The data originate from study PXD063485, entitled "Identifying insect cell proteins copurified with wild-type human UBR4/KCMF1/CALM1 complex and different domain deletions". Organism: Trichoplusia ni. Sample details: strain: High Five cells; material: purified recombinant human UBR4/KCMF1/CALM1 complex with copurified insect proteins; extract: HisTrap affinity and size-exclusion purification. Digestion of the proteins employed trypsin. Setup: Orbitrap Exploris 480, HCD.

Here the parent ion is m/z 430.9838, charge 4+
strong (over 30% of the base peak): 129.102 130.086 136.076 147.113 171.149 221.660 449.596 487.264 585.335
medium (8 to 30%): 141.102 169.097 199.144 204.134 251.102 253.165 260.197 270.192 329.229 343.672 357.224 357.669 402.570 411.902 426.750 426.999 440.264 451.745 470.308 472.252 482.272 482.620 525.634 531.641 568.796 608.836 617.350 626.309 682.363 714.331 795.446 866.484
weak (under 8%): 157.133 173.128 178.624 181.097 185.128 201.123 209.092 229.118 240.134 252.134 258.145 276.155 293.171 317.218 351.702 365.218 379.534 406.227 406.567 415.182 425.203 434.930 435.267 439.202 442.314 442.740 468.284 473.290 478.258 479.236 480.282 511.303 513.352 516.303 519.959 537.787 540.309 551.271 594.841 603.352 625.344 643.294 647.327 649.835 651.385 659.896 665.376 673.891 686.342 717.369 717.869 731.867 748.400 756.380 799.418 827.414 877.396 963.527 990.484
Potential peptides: {"LRSLDYAERHGYIK": "99%"}
Modifications: none | Molecular formula: C77H121N23O22 | Calculated monoisotopic mass: 1719.9057 Da | Backbone bonds with an ion: 10 of 13 | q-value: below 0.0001 | Protein's organism: Trichoplusia ni | Measured neutral mass: 1719.906 Da | Stretches of unproven order: L1-R2, E8-H10
Annotation: 147.11 -> y1 | 260.20 -> y2 | 480.28 -> y4 | 451.75 -> y7++ | 487.26 -> y8++ | 568.80 -> y9++ | 379.53 -> y9+++ | 626.31 -> y10++ | 270.19 -> b2 | 357.22 -> b3 | 470.31 -> b4 | 585.34 -> b5 | 293.17 -> b5++ | 748.40 -> b6 | 649.84 -> b11++ | 129.10 -> y1-H2O | 130.09 -> y1-NH3 | 442.74 -> y7-H2O++ | 478.26 -> y8-H2O++ | 717.37 -> y12-H2O++ | 253.17 -> b2-NH3 | 329.23 -> a3 | 442.31 -> a4 | 173.13 -> int. SL-CO | 201.12 -> int. SL | 229.12 -> int. LD | 472.25 -> int. RSLD | 136.08 -> imm. Y | 717.87 -> y12-H2O++ iso1